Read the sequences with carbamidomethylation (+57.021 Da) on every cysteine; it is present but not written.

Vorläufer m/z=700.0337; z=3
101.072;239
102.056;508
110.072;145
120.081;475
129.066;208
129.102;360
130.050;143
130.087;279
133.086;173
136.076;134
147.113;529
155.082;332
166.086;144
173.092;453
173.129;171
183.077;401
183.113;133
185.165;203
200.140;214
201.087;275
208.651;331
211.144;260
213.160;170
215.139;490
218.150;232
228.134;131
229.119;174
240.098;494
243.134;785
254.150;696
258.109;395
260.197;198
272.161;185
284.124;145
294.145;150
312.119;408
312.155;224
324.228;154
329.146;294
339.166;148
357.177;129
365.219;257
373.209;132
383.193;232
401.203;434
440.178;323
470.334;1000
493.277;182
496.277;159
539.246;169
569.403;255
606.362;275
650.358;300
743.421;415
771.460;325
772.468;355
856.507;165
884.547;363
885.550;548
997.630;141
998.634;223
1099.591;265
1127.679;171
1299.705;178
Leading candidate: EAEQVLESLDQLHLQFAK - 0.99
Chemical formula: C93H148N24O31
Theoretical neutral mass: 2097.0742 Da
Cleavages seen: 10 of 17
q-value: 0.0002
Observed mass: 2097.079 Da
Order taken from the database: E1-A2, E3-E7, S8-L9, D10-Q11
Peak annotations:
mz,ion
147.113,y1 +K
218.150,y2 +A
365.219,y3 +F
183.113,y3^2+
493.277,y4 +Q
606.362,y5 +L
743.421,y6 +H
856.507,y7 +L
1099.591,y9 +DQ
1299.705,y11 +SL
650.358,y11^2+
201.087,b2 +EA
129.102,y1-H2O
130.087,y1-NH3
200.140,y2-H2O
183.077,b2-H2O
312.119,b3-H2O
440.178,b4-H2O
539.246,b5-H2O
102.056,a1
173.092,a2
329.146,internal-AEQ
339.166,internal-EQV-H2O
357.177,internal-EQV
101.072,immonium Q
110.072,immonium H
120.081,immonium F
Looks chimeric with: GTIEILSDVPLIK (2+, m/z 699.42): y2 260.197, b3 272.161, b4 401.203, y4 470.334, y5 569.403, y7 771.460, y8 884.547, y9 997.630

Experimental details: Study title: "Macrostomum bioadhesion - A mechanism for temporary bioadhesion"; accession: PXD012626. Sample organism: Macrostomum lignano. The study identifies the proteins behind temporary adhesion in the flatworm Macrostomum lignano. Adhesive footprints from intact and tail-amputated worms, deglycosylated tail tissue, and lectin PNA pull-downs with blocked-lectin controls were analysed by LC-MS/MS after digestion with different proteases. Sample details: strain: DV1; material: tail tissue; extract: deglycosylated. The sample was digested using trypsin. The peptide ions were fragmented by HCD; the mass spectrometer was Q Exactive.